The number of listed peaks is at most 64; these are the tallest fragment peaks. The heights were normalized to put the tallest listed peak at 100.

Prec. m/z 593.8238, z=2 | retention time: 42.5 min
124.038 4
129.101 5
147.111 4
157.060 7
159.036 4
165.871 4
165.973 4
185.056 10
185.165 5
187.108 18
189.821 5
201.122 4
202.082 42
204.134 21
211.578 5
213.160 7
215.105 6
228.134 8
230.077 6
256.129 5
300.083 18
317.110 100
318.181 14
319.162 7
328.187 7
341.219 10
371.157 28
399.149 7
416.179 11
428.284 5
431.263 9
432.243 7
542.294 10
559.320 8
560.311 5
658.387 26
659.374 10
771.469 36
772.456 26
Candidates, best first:
1. SNDVIVQLNGK, probability 99%
Modified residues: none; Monoisotopic mass: 1185.6354 Da; Intensity explained: 75%; Backbone bonds with an ion: 9 of 10; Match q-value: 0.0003; Protein match: S1C family serine protease (PV946_17635, A0AAP3YGY2); Position in protein: 396-406; Observed mass: 1185.633 Da
Fragment assignments:
- 129.10: y1-H2O+
- 147.11: y1+
- 185.06: b2-NH3+
- 185.17: internal-VI-CO
- 187.11: y2-NH3+
- 202.08: b2+
- 204.13: y2+
- 213.16: internal-VI
- 215.11: internal-DV
- 228.13: internal-VQ
- 230.08: internal-ND
- 300.08: b3-NH3+
- 317.11: b3+
- 318.18: y3+
- 328.19: internal-DVI
- 341.22: internal-IVQ
- 399.15: b4-NH3+
- 416.18: b4+
- 431.26: y4+
- 542.29: y5-NH3+
- 559.32: y5+
- 658.39: y6+
- 771.47: y7+

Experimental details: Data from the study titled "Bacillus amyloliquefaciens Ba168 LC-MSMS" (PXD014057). The sample material stems from Bacillus amyloliquefaciens. Experimental condition: strain: Ba168 (CGMCC 6462); material: culture supernatant proteins; medium: inorganic nitrogen medium (glucose, ammonium sulfate); time: 72 h; extract: ammonium sulfate precipitate, tryptic digest. Enzymatic digestion was performed using trypsin. MS instrument: Q Exactive.